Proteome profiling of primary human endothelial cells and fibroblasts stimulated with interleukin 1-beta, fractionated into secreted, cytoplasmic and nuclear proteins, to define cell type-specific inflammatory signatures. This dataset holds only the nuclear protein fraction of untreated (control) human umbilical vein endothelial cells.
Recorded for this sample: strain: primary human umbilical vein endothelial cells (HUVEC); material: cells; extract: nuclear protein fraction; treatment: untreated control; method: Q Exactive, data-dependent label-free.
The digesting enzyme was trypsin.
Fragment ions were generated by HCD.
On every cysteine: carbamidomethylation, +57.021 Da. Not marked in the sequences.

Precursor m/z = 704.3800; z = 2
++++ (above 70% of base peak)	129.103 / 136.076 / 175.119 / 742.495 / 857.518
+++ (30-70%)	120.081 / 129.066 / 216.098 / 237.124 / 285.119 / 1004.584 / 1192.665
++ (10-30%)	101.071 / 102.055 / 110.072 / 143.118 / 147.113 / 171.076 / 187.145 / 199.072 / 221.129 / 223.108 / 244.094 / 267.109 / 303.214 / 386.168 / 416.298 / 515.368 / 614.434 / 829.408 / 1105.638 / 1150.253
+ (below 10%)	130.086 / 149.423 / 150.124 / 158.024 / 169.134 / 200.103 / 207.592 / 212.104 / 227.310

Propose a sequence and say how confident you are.
TNSTFN(deam)QVVLKR (confidence 98%)

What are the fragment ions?
  101.071 imm(Q)
  120.081 imm(F)
  175.119 y1
  199.072 b2-NH3
  216.098 b2
  244.094 internal N(deam)Q
  285.119 b3-H2O
  303.214 y2
  386.168 b4-H2O
  416.298 y3
  515.368 y4
  614.434 y5
  742.495 y6
  857.518 y7
  1004.584 y8
  1105.638 y9
  1192.665 y10

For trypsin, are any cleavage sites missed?
The sequence shows 1: after K11.